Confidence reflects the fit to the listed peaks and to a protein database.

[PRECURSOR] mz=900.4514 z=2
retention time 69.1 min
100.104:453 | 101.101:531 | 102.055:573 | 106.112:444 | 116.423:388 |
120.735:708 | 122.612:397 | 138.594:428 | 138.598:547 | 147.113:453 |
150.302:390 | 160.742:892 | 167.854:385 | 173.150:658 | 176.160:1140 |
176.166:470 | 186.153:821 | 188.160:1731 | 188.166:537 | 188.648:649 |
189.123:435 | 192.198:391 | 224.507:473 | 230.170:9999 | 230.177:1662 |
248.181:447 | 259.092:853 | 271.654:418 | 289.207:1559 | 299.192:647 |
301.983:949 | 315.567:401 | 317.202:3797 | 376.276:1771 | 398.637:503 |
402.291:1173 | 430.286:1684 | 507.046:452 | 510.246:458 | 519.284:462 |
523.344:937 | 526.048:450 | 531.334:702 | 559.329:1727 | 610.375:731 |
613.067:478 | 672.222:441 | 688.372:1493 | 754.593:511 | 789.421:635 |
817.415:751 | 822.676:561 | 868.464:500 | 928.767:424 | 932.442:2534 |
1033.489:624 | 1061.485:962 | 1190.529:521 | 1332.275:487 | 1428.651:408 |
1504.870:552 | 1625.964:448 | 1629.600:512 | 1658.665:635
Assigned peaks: 376.276 [y1], 523.344 [y2], 610.375 [y3], 868.464 [y5], 317.202 [b1], 430.286 [b2], 559.329 [b3], 688.372 [b4], 817.415 [b5], 932.442 [b6], 1061.485 [b7], 1190.529 [b8], 289.207 [a1], 402.291 [a2], 531.334 [a3], 789.421 [a5], 1033.489 [a7], 102.055 [E immonium], 230.170 [cleaved tag]
Interpretation: [+229.1629]-SLEEEDEESFK[+229.1629] (confidence 99%)
Elemental formula: C72[13C]8H124N14[15N]2O30; Precursor mass error: +0.2 ppm; Matched intensity: 55%; Organism: Drosophila melanogaster; Neutral mass: 1798.888 Da; Order not fixed by the main ion series: none

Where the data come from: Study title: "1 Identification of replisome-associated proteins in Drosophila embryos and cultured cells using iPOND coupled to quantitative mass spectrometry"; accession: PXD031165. Taxonomy: Drosophila melanogaster. The sample: material: whole embryos; time: 3-5 h after egg laying (post-MZT); extract: iPOND streptavidin pull-down of EdU-labelled nascent chromatin; multiplexed conditions: EdU pulse and thymidine chase replicates. Digestion enzyme: trypsin. The experiment used HCD for fragmentation.